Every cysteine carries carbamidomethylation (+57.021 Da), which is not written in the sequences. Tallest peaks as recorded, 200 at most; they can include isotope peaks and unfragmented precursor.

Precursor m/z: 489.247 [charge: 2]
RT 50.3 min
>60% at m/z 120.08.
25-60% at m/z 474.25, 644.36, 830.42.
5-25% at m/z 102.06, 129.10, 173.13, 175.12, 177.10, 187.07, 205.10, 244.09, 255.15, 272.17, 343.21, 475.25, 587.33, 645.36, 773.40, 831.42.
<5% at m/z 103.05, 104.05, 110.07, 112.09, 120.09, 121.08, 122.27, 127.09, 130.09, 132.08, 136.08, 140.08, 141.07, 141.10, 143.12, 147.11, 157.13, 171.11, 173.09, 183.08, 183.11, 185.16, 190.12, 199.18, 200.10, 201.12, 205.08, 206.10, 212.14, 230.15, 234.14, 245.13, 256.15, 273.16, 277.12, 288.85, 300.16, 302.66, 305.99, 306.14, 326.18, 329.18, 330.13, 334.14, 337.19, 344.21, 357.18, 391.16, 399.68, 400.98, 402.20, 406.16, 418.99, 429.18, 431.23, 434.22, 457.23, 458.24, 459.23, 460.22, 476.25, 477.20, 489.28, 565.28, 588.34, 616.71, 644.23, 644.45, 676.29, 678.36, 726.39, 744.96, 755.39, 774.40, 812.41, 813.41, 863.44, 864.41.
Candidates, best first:
#1 FGEGLMAPR (confidence 99%)
Elemental formula: C43H68N12O12S
Monoisotopic mass: 976.4800 Da
Backbone bonds with an ion: 8 of 8
Taxon: Clostridioides difficile
Observed mass: 976.479 Da
Order not shown by the fragments: none
Annotation: y1 (175.12); y2 (272.17); y3 (343.21); y4 (474.25); y5 (587.33); y6 (644.36); y7 (773.40); y8 (830.42); b2 (205.10); b3 (334.14); b4 (391.16); y2-17 (255.15); y3-17 (326.18); y4-17 (457.23); y7-18 (755.39); y8-18 (812.41); a2 (177.10); a3 (306.14); int(GL-28) (143.12); int(GL) (171.11); int(GE) (187.07); int(GEG) (244.09); int(LM) (245.13); int(EGL) (300.16); int(GEGL) (357.18); Imm-E (102.06); Imm-M (104.05); Imm-R-17 (112.09); Imm-F (120.08); Imm-F M+1 (121.08); b2 M+1 (206.10); y2-17 M+1 (256.15); y3 M+1 (344.21); y4 M+1 (475.25); y4 M+2 (476.25); y5 M+1 (588.34); y6 M+1 (645.36); y7 M+1 (774.40); y8-18 M+1 (813.41); y8 M+1 (831.42)

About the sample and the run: This sample is of Clostridioides difficile 630 origin. The sample: strain: 630; material: spores; extract: total spore proteins, urea 8 M. The protein sample was treated with trypsin for digestion. The fragmentation method was HCD, and the measurements were made on Q Exactive HF.